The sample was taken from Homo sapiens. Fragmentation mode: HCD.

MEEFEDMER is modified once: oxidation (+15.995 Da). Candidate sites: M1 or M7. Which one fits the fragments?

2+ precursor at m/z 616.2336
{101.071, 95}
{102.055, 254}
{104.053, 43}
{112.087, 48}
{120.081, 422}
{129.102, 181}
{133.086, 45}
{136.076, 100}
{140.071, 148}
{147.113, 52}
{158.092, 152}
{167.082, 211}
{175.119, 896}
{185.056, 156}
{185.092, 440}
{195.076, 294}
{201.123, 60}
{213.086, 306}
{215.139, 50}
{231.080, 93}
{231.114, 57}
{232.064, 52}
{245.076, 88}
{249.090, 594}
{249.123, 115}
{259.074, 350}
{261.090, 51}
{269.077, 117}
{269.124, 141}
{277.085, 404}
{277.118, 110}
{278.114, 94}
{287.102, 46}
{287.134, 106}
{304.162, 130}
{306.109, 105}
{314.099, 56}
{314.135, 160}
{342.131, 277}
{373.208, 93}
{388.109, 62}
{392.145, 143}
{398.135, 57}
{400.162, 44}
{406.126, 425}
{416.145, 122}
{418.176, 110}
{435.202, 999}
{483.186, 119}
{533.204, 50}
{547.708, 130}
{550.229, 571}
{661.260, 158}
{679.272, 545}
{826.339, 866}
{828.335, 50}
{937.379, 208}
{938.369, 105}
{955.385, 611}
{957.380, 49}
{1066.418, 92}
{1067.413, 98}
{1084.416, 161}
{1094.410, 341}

Assigned site M1: M(ox)EEFEDMER. For y_3 at 435.202, y_6 at 826.339 and y_7 at 955.385, M1 gives a match and placement on M7 gives none.

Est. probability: 99%
Marked peaks: 435.202 [y_3], 175.119 [y_1], 826.339 [y_6], 955.385 [y_7], 249.090 [a_2], 550.229 [y_4], 679.272 [y_5], 406.126 [b_3], 120.081 [imm F], 277.085 [b_2], 259.074 [b_2-H2O], 213.086 [b_2-CH4SO], 342.131 [b_3-CH4SO], 102.055 [imm E], 937.379 [y_7-H2O], 1084.416 [y_8], 661.260 [y_5-H2O], 158.092 [y_1-NH3], 392.145 [internal-FED], 304.162 [y_2], 249.123 [internal-EF-CO], 418.176 [y_3-NH3], 277.118 [internal-EF], 287.134 [y_2-NH3], 1067.413 [y_8-H2O isotope], 1066.418 [y_8-H2O], 245.076 [internal-ED], 261.090 [internal-ME], 533.204 [y_4-NH3], 112.087 [imm R-NH3], 104.053 [imm M]